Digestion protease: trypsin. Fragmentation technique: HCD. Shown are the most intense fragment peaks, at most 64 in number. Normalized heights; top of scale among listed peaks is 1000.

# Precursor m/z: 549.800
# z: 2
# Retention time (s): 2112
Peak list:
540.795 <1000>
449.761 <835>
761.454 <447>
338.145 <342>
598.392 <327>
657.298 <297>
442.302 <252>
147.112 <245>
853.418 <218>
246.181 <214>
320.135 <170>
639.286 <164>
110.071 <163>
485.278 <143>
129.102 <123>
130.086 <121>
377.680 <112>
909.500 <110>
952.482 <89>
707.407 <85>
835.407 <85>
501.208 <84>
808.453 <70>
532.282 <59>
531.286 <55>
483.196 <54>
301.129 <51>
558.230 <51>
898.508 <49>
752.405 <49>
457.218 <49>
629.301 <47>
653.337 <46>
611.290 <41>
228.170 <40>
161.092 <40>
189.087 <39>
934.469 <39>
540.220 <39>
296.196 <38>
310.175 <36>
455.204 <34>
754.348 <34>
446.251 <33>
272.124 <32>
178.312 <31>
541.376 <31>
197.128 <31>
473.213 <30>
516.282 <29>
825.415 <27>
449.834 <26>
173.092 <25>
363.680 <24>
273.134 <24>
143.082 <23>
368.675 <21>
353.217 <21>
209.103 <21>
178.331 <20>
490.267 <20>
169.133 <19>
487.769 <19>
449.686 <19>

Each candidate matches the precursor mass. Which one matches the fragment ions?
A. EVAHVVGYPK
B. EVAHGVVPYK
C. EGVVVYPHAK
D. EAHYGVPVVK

Option D.

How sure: 0.99
Marked peaks: p-H2O++ = 540.795, y8++ = 449.761, y7 = 761.454, b3 = 338.145, y6 = 598.392, b6 = 657.298, y4 = 442.302, y1 = 147.112, b8 = 853.418, y2 = 246.181, b3-H2O = 320.135, b6-H2O = 639.286, immonium H = 110.071, y9++ = 485.278, y1-H2O = 129.102, y1-NH3 = 130.086, b7++ = 377.680, b9 = 952.482, b8-H2O = 835.407, b4 = 501.208, b4-H2O = 483.196, internal HY = 301.129, b5 = 558.230, y8 = 898.508, internal HYGV = 457.218, a6 = 629.301, y2-H2O = 228.170, b9-H2O = 934.469, b5-H2O = 540.220, internal VPV = 296.196, b7 = 754.348, internal VP = 197.128, a4 = 473.213, a2 = 173.092, internal HY-CO = 273.134, b7-H2O++ = 368.675, internal GVPV = 353.217, internal AH = 209.103, internal VP-CO = 169.133